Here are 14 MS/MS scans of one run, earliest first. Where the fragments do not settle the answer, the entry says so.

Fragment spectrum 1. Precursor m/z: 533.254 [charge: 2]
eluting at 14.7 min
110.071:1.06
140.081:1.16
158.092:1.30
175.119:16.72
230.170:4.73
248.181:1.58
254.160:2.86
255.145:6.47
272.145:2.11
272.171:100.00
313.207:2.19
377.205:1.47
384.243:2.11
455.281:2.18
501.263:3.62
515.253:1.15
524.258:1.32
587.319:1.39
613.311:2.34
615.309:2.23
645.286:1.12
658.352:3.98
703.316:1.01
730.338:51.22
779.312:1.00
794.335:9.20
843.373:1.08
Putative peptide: [TMT6plex]-M[Oxidation]AAC[Carbamidomethyl]DPR
P(correct): 95%
Not ruled out: none in contention
PTMs: a TMT 6/10/11-plex tag on the N-terminus, oxidation on M1 and carbamidomethylation on C4
Explained intensity: 91%
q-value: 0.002
Neutral mass: 1064.493 Da
Fragment annotation: y1 175.119; y2 272.171; b1 377.205; b5 794.335; y1-NH3 158.092; y2-H2O 254.160; y2-NH3 255.145; b2-CH4SO 384.243; b3-CH4SO 455.281; b3-H2O 501.263; b4-CH4SO 615.309; b5-CH4SO 730.338; prec-H2O²⁺ 524.258; whole tag 230.170

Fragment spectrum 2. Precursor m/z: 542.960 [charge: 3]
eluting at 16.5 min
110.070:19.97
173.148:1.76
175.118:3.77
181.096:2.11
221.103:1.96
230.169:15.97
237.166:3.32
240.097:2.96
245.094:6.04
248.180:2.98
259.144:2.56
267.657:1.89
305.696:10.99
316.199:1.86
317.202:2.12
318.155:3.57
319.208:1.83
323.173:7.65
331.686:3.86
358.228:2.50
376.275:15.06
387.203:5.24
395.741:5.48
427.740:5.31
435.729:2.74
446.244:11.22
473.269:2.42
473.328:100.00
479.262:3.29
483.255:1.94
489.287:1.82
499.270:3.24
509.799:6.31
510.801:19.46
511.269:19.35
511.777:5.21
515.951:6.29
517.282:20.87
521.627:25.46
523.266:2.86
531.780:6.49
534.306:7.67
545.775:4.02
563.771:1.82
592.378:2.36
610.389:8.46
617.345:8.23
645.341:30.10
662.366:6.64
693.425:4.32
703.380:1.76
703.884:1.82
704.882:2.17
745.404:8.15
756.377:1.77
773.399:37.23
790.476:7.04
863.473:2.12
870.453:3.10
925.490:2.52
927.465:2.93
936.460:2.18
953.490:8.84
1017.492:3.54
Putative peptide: [TMT6plex]-SEAQQPM[Oxidation]HPK[TMT6plex]
P(correct): 99%
Not ruled out: none in contention
PTMs: a TMT 6/10/11-plex tag on the N-terminus, oxidation on M7 and a TMT 6/10/11-plex tag on K10
Explained intensity: 70%
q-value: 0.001
Neutral mass: 1625.858 Da
Fragment annotation: y1 376.275; y2 473.328; y2²⁺ 237.166; y3 610.389; y3²⁺ 305.696; y5²⁺ 427.740; b1 317.202; b2 446.244; b3 517.282; b4 645.341; b5 773.399; b6 870.453; b7 1017.492; y3-H2O 592.378; y4-CH4SO 693.425; y5-CH4SO 790.476; y5-CH4SO²⁺ 395.741; y6-NH3²⁺ 483.255; b3-H2O 499.270; b5-NH3 756.377; b7-CH4SO 953.490; a3 489.287; a4 617.345; a5 745.404; prec-CH4SO³⁺ 521.627; int(PM[Oxidation]) 245.094; immonium H 110.070; whole tag 230.169

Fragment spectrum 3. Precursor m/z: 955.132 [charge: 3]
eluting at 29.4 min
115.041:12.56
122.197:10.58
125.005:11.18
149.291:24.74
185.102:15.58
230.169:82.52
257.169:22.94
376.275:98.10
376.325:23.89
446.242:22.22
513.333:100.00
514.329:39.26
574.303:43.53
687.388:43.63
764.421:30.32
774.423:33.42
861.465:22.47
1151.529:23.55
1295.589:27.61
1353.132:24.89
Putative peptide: [TMT6plex]-SEQLSSSSDGSLESC[Carbamidomethyl]QSVNHHK[TMT6plex] isolated at M+2
P(correct): 90%
Not ruled out: none in contention
PTMs: a TMT 6/10/11-plex tag on the N-terminus, carbamidomethylation on C15 and a TMT 6/10/11-plex tag on K22
Explained intensity: 66%
Neutral mass: 2862.374 Da (M+2 peak)
Fragment annotation: y1 376.275; y2 513.333; y2²⁺ 257.169; b2 446.242; b3 574.303; b4 687.388; b5 774.423; b6 861.465; whole tag 230.169

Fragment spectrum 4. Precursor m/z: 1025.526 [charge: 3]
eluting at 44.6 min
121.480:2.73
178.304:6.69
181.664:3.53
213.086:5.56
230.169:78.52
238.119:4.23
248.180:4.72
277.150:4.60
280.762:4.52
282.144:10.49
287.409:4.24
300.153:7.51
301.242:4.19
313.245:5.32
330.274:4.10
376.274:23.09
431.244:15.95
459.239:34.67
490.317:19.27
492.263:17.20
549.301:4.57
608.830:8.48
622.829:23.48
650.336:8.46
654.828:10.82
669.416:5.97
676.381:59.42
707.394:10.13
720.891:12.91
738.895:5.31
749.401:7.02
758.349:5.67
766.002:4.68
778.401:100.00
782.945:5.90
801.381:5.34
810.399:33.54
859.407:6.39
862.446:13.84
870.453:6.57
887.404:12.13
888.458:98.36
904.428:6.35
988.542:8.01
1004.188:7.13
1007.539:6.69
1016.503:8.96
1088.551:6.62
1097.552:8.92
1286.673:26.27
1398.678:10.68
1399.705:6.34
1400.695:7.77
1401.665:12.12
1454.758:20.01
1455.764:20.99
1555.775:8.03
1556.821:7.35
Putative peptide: [TMT6plex]-GGDM[Oxidation]SEEK[TMT6plex]PVDPAPTTVPDGENK[TMT6plex] isolated at M+1
P(correct): 90%
Not ruled out: none in contention
PTMs: a TMT 6/10/11-plex tag on the N-terminus, oxidation on M4, a TMT 6/10/11-plex tag on K8 and a TMT 6/10/11-plex tag on K23
Explained intensity: 53%
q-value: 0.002
Neutral mass: 3073.556 Da (M+1 peak)
Fragment annotation: y1 376.274; y2 490.317; y4 676.381; y6 888.458; y10 1286.673; y12 1454.758; b3 459.239; b8²⁺ 654.828; b11²⁺ 810.399; y6-H2O 870.453; b6-CH4SO 758.349; a3 431.244; int(PTT-H2O) 282.144; int(PTT) 300.153; whole tag 230.169; y12 13C 1455.764

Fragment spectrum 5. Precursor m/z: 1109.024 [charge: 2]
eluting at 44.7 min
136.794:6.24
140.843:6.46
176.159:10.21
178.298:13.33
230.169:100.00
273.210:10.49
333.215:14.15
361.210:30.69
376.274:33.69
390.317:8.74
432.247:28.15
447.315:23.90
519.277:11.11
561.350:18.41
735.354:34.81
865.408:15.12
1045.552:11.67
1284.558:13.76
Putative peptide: [TMT6plex]-MASTDEFGSEEN[Deamidated]QNAK[TMT6plex]
P(correct): 40%
Not ruled out: [TMT6plex]-MASTDEFGSEENQ[Deamidated]NAK[TMT6plex], probability 30%; [TMT6plex]-MASTDEFGSEENQN[Deamidated]AK[TMT6plex], probability 15%; [TMT6plex]-MASTDEFGSEENQNAK[TMT6plex] isolated at M+1, probability 5%
Neutral mass: 2216.033 Da
Fragment annotation for the leading candidate: y1 376.274; y2 447.315; y3 561.350; b1 361.210; b2 432.247; b3 519.277; b5 735.354; b10 1284.558; a1 333.215; whole tag 230.169

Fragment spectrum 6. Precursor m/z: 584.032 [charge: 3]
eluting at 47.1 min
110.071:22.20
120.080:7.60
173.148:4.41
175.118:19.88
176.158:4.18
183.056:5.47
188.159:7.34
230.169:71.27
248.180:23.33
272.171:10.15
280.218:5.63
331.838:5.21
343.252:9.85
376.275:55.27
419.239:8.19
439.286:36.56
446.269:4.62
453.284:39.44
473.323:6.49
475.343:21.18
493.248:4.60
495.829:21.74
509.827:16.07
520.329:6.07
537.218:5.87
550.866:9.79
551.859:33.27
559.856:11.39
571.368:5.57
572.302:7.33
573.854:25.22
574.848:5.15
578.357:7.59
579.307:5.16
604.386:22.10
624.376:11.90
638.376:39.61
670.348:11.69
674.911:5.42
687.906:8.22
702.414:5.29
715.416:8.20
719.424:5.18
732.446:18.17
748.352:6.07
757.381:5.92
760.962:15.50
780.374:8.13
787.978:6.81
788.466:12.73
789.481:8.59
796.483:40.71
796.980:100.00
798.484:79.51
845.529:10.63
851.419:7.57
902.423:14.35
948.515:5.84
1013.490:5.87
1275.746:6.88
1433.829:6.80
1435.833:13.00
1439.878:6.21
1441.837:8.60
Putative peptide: [TMT6plex]-K[TMT6plex]QW[Trp->Kynurenin]LQEVK[TMT6plex]
P(correct): 90%
Not ruled out: none in contention
PTMs: a TMT 6/10/11-plex tag on the N-terminus, a TMT 6/10/11-plex tag on K1, oxidation to kynurenine on W3 and a TMT 6/10/11-plex tag on K8
Explained intensity: 34%
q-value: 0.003
Neutral mass: 1749.074 Da
Fragment annotation: y1 376.275; y2 475.343; y3 604.386; y4 732.446; y5 845.529; b3²⁺ 453.284; b4²⁺ 509.827; b5²⁺ 573.854; b6 1275.746; b6²⁺ 638.376; b7²⁺ 687.906; y4-NH3 715.416; prec-NH3³⁺ 578.357; whole tag 230.169

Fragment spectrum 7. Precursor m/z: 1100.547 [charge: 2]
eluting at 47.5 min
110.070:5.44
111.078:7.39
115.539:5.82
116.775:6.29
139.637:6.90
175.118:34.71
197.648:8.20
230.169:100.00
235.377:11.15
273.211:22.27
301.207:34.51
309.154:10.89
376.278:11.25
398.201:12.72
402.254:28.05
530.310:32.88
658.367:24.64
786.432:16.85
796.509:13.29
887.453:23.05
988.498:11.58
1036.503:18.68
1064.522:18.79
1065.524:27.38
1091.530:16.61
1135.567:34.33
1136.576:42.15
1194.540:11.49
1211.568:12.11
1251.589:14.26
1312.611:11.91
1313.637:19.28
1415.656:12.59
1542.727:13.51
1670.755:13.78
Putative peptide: [TMT6plex]-ATQQQYDFTPTQASVER isolated at M+1
P(correct): 99%
Not ruled out: none in contention
PTMs: a TMT 6/10/11-plex tag on the N-terminus
Explained intensity: 74%
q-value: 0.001
Neutral mass: 2199.079 Da (M+1 peak)
Fragment annotation: y1 175.118; y8 887.453; y9 988.498; y10 1135.567; b1 301.207; b2 402.254; b3 530.310; b4 658.367; b5 786.432; b7 1064.522; b8 1211.568; b9 1312.611; b8-NH3 1194.540; a1 273.211; prec-NH3²⁺ 1091.530; int(PTQA) 398.201; whole tag 230.169; b7 13C 1065.524; y10 13C 1136.576

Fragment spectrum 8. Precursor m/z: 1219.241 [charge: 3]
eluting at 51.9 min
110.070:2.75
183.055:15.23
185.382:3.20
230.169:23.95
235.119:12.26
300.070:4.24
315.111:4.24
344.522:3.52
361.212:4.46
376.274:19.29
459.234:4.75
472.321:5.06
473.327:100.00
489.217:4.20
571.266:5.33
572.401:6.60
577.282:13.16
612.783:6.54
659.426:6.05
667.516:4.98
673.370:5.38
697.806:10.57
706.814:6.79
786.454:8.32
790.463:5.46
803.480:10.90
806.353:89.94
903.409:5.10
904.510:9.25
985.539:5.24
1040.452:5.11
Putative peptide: [TMT6plex]-MTDNDPHTTSTVSTSAEDSQSTEVNMSVPK[TMT6plex] isolated at M+1
P(correct): 85%
Not ruled out: other, probability 15%
PTMs: a TMT 6/10/11-plex tag on the N-terminus and a TMT 6/10/11-plex tag on K30
Explained intensity: 78%
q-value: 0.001
Neutral mass: 3654.701 Da (M+1 peak)
Fragment annotation: y1 376.274; y2 473.327; y3 572.401; y4 659.426; y5 790.463; y6 904.510; b1 361.212; b3 577.282; b5 806.353; b6 903.409; b7 1040.452; b8²⁺ 571.266; b9-H2O²⁺ 612.783; b11-H2O²⁺ 706.814; int(PH) 235.119; immonium H 110.070; whole tag 230.169

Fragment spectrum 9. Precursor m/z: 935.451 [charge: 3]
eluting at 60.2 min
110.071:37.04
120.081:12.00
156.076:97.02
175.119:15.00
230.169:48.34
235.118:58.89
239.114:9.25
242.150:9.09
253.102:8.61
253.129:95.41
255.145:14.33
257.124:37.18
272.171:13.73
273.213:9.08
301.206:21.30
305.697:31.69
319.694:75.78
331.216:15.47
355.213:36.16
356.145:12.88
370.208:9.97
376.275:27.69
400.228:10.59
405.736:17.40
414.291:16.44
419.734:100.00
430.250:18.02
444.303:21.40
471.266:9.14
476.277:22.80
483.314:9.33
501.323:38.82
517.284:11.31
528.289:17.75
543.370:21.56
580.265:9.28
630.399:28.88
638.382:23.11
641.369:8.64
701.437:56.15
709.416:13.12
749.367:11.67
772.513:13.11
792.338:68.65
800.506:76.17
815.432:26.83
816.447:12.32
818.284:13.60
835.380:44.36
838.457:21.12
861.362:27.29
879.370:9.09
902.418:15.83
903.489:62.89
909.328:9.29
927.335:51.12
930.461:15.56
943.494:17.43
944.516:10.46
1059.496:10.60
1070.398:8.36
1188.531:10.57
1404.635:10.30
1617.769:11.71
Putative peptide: [TMT6plex]-ALSHAELFGDESEEEDSSLGAGAPR isolated at M+1
P(correct): 90%
Not ruled out: none in contention
PTMs: a TMT 6/10/11-plex tag on the N-terminus
Explained intensity: 41%
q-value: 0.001
Neutral mass: 2803.331 Da (M+1 peak)
Fragment annotation: y1 175.119; y2 272.171; y4 400.228; y5 471.266; y6 528.289; y7 641.369; y9 815.432; y10 930.461; y11 1059.496; y12 1188.531; y14 1404.635; b1 301.206; b2 414.291; b3 501.323; b4 638.382; b4²⁺ 319.694; b5 709.416; b5²⁺ 355.213; b6 838.457; b6²⁺ 419.734; b7²⁺ 476.277; y2-NH3 255.145; b3-H2O 483.314; a1 273.213; int(LGA) 242.150; int(GAGA) 257.124; immonium H 110.071; immonium F 120.081; whole tag 230.169

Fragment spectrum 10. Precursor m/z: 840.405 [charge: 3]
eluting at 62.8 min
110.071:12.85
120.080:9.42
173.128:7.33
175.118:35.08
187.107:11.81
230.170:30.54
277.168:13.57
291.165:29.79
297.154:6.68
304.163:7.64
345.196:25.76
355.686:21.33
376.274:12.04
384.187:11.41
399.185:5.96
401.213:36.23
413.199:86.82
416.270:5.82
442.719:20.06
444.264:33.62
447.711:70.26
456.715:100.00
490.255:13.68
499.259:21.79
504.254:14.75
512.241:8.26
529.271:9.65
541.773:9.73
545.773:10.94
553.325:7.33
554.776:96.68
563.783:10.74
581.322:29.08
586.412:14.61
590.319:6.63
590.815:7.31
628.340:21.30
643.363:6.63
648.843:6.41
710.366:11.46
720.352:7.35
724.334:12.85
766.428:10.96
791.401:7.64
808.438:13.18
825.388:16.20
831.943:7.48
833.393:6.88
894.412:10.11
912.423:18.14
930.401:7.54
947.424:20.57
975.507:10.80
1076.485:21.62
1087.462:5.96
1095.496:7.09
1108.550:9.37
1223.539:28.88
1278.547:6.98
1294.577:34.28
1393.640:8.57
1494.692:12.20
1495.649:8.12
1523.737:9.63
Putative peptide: [TMT6plex]-DVHEDSITVAFENNW[Trp->Kynurenin]QPER
P(correct): 90%
Not ruled out: none in contention
PTMs: a TMT 6/10/11-plex tag on the N-terminus and oxidation to kynurenine on W15
Explained intensity: 73%
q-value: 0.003
Neutral mass: 2518.193 Da
Fragment annotation: y1 175.118; y2 304.163; y3 401.213; y4 529.271; y6 833.393; y7 947.424; y9 1223.539; y10 1294.577; y11 1393.640; y12 1494.692; b1 345.196; b2 444.264; b3 581.322; b3²⁺ 291.165; b4 710.366; b4²⁺ 355.686; b5 825.388; b5²⁺ 413.199; b6 912.423; b6²⁺ 456.715; b8²⁺ 563.783; y3-NH3 384.187; y4-NH3 512.241; y7-NH3 930.401; b6-H2O 894.412; b6-H2O²⁺ 447.711; b7-H2O²⁺ 504.254; b8-H2O 1108.550; b8-H2O²⁺ 554.776; a2 416.270; a3 553.325; immonium H 110.071; immonium F 120.080; whole tag 230.170

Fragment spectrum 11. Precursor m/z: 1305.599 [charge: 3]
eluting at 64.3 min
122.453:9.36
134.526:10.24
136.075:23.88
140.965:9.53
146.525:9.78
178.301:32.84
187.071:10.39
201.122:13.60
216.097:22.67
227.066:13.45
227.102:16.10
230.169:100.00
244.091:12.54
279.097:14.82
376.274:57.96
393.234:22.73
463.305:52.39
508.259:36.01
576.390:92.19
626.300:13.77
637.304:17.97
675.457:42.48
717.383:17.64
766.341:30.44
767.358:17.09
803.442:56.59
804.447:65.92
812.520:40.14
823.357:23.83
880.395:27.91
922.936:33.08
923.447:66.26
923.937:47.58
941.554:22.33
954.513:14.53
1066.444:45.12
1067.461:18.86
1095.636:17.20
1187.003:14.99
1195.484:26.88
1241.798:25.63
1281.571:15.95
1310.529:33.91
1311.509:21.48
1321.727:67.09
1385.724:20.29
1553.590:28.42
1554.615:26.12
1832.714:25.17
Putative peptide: [TMT6plex]-YDEEGGGEEDQDYDLSQLQQPEAM[Oxidation]EHVLSK[TMT6plex] isolated at M+1
P(correct): 40%
Not ruled out: [TMT6plex]-YDEEGGGEEDQDYDLSQ[Deamidated]LQQPEAM[Oxidation]EHVLSK[TMT6plex], probability 20%; [TMT6plex]-YDEEGGGEEDQDYDLSQLQ[Deamidated]QPEAM[Oxidation]EHVLSK[TMT6plex], probability 15%; [TMT6plex]-YDEEGGGEEDQDYDLSQLQQ[Deamidated]PEAM[Oxidation]EHVLSK[TMT6plex], probability 10%
Neutral mass: 3913.775 Da (M+1 peak)
Fragment annotation for the leading candidate: y1 376.274; y2 463.305; y3 576.390; y4 675.457; y5 812.520; y6 941.554; y10 1385.724; b1 393.234; b2 508.259; b3 637.304; b4 766.341; b5 823.357; b6 880.395; b8 1066.444; b9 1195.484; b10 1310.529; b12 1553.590; y8-CH4SO 1095.636; y10-CH4SO 1321.727; int(EG) 187.071; int(LS) 201.122; int(SQ) 216.097; int(PE) 227.102; int(DQ) 244.091; int(DY) 279.097; immonium Y 136.075; whole tag 230.169

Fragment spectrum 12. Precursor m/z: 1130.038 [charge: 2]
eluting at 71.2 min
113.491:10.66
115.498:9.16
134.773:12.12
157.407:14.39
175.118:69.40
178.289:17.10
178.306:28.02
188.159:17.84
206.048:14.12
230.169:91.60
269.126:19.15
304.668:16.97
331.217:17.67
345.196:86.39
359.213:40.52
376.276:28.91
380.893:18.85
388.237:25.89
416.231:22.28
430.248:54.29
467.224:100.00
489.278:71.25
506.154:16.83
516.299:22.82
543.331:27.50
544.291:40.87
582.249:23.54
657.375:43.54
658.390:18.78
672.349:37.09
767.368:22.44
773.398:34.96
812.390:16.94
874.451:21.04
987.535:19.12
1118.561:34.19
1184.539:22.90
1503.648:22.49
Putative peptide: [TMT6plex]-DAQQTTLMNMEIADYER isolated at M+1
P(correct): 99%
Not ruled out: none in contention
PTMs: a TMT 6/10/11-plex tag on the N-terminus
Explained intensity: 52%
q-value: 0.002
Neutral mass: 2258.061 Da (M+1 peak)
Fragment annotation: y1 175.118; y3 467.224; y4 582.249; b1 345.196; b2 416.231; b3 544.291; b4 672.349; b5 773.398; b6 874.451; b7 987.535; b8 1118.561; a2 388.237; a3 516.299; whole tag 230.169

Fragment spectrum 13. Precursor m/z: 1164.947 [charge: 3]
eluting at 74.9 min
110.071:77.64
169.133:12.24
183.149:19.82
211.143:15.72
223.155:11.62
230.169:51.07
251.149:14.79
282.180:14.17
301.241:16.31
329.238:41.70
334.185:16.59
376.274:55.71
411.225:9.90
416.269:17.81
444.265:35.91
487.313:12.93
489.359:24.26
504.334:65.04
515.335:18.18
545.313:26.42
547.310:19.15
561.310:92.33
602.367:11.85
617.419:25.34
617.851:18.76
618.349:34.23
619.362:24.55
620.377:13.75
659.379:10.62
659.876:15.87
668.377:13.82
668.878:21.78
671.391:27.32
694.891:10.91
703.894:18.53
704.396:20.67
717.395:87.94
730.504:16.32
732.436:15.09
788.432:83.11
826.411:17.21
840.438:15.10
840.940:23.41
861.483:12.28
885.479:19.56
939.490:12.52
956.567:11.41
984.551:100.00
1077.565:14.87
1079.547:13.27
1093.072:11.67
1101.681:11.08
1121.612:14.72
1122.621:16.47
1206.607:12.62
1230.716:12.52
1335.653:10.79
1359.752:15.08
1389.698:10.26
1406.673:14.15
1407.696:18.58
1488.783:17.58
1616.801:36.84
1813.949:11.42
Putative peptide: [TMT6plex]-SVVSDAPVHITASGEPVPIAEESEELDQK[TMT6plex] isolated at M+1
P(correct): 98%
Not ruled out: none in contention
PTMs: a TMT 6/10/11-plex tag on the N-terminus and a TMT 6/10/11-plex tag on K29
Explained intensity: 74%
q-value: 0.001
Neutral mass: 3491.819 Da (M+1 peak)
Fragment annotation: y1 376.274; y2 504.334; y3 619.362; y4 732.436; y5 861.483; y7 1077.565; y8 1206.607; y9 1335.653; y10 1406.673; y12 1616.801; b2 416.269; b3 515.335; b4 602.367; b5 717.395; b6 788.432; b7 885.479; b8 984.551; b9 1121.612; b9²⁺ 561.310; b10²⁺ 617.851; b11²⁺ 668.377; b12²⁺ 703.894; b15²⁺ 840.438; y2-NH3 487.313; b11-H2O²⁺ 659.379; b12-H2O²⁺ 694.891; int(PI-CO) 183.149; int(PI) 211.143; int(HI-CO) 223.155; int(HI) 251.149; int(PIA) 282.180; int(PVH) 334.185; int(PIAE) 411.225; immonium H 110.071; whole tag 230.169; b10²⁺ 13C 618.349; b11-H2O²⁺ 13C 659.876; b11²⁺ 13C 668.878; b12²⁺ 13C 704.396; b15²⁺ 13C 840.940; b9 13C 1122.621

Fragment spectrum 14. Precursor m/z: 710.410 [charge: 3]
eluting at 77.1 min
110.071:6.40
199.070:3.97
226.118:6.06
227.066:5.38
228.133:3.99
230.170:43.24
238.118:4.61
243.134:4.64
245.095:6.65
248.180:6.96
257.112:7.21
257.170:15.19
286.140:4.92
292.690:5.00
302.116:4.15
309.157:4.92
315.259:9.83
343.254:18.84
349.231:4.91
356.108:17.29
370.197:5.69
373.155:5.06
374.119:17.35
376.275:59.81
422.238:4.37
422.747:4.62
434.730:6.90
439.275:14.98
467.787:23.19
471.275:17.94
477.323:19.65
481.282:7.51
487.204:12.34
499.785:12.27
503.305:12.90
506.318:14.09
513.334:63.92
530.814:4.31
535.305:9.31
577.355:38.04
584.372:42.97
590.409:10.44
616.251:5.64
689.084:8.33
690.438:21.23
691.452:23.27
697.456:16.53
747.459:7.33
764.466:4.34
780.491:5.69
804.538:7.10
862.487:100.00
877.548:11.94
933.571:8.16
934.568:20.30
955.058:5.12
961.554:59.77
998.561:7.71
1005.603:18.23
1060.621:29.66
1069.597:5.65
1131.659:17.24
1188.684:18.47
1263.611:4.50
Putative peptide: [TMT6plex]-IYAIGDVVAGPM[Oxidation]LAHK[TMT6plex]
P(correct): 95%
Not ruled out: [TMT6plex]-IYAIGDVVAGP[Oxidation]MLAHK[TMT6plex], probability 5%
PTMs: a TMT 6/10/11-plex tag on the N-terminus, oxidation on M12 and a TMT 6/10/11-plex tag on K16
Explained intensity: 79%
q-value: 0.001
Neutral mass: 2128.208 Da
Fragment annotation for the leading candidate: y1 376.275; y2 513.334; y2²⁺ 257.170; y3 584.372; y3²⁺ 292.690; y4 697.456; y4²⁺ 349.231; y5²⁺ 422.747; y6²⁺ 471.275; y7 998.561; y7²⁺ 499.785; y8 1069.597; y8²⁺ 535.305; b1 343.254; b2 506.318; b3 577.355; b4 690.438; b5 747.459; b6 862.487; b7 961.554; b8 1060.621; b9 1131.659; b10 1188.684; y5-CH4SO 780.491; y6-CH4SO 877.548; y6-CH4SO²⁺ 439.275; y7-CH4SO 934.568; y7-CH4SO²⁺ 467.787; y8-CH4SO 1005.603; y8-CH4SO²⁺ 503.305; a1 315.259; int(AGP) 226.118; int(VAG) 228.133; int(PM[Oxidation]) 245.095; int(IGD) 286.140; int(GPM[Oxidation]) 302.116; int(AGPM[Oxidation]) 373.155; immonium H 110.071; whole tag 230.170

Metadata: The study's record names Homo sapiens and Mus musculus. The peptides come from proteins digested with trypsin. Peptide fragmentation: HCD.